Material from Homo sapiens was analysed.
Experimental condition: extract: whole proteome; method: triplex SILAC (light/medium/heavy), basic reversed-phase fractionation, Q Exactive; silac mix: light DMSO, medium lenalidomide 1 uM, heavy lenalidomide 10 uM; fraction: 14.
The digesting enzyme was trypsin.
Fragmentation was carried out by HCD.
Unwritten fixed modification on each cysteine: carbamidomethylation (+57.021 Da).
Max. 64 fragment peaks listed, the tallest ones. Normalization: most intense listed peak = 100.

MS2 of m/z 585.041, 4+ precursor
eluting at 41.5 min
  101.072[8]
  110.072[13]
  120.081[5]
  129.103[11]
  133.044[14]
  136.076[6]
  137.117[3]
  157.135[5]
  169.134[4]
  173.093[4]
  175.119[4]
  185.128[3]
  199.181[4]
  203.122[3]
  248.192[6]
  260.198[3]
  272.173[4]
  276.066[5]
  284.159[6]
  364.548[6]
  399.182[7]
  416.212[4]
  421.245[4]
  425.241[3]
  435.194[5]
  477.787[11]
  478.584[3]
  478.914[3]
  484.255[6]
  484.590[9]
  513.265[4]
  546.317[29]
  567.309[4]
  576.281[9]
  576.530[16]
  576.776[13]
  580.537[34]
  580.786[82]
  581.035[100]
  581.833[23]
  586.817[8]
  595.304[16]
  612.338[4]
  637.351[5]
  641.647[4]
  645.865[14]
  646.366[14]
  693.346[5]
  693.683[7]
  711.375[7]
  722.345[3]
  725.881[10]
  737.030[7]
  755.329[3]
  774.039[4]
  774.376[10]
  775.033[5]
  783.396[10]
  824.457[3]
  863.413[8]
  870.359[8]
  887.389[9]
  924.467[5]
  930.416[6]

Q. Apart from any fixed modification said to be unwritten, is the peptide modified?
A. No, nothing to report.

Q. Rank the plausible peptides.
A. QMRPVCDCQAHLLWNRPR (confidence 0.99)

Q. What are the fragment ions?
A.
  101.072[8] a1
  110.072[13] immonium H
  120.081[5] ?
  129.103[11] ?
  133.044[14] immonium C(cam)
  136.076[6] ?
  137.117[3] ?
  157.135[5] ?
  169.134[4] ?
  173.093[4] ?
  175.119[4] y1
  185.128[3] ?
  199.181[4] ?
  203.122[3] ?
  248.192[6] ?
  260.198[3] ?
  272.173[4] y2
  276.066[5] internal-CD
  284.159[6] ?
  364.548[6] y8+++
  399.182[7] b3-NH3
  416.212[4] b3
  421.245[4] y6++
  425.241[3] ?
  435.194[5] b7-H2O++
  477.787[11] y7++
  478.584[3] ?
  478.914[3] ?
  484.255[6] y11+++
  484.590[9] y11+++ isotope
  513.265[4] b4
  546.317[29] y8++
  567.309[4] ?
  576.281[9] ?
  576.530[16] ?
  576.776[13] ?
  580.537[34] precursor-H2O++++
  580.786[82] precursor-NH3++++
  581.035[100] precursor-NH3++++ isotope
  581.833[23] y9++
  586.817[8] ?
  595.304[16] b5-NH3
  612.338[4] ?
  637.351[5] y10-NH3++
  641.647[4] ?
  645.865[14] y10++
  646.366[14] y10++ isotope
  693.346[5] y16+++
  693.683[7] y16+++ isotope
  711.375[7] y5-NH3
  722.345[3] ?
  725.881[10] y11++
  737.030[7] y17+++
  755.329[3] b6-NH3
  774.039[4] ?
  774.376[10] ?
  775.033[5] ?
  783.396[10] y12++
  824.457[3] y6-NH3
  863.413[8] y13++
  870.359[8] b7-NH3
  887.389[9] b7
  924.467[5] ?
  930.416[6] ?

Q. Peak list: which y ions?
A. y1, y2, y6, y7, y8, y9, y10, y11, y12, y13, y16 and y17.

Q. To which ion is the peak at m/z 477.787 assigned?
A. The peak at m/z 477.787 comes from y7++, that is, the last 7 residues (LLWNRPR), charge 2+.

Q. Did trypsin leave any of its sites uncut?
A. No site was missed.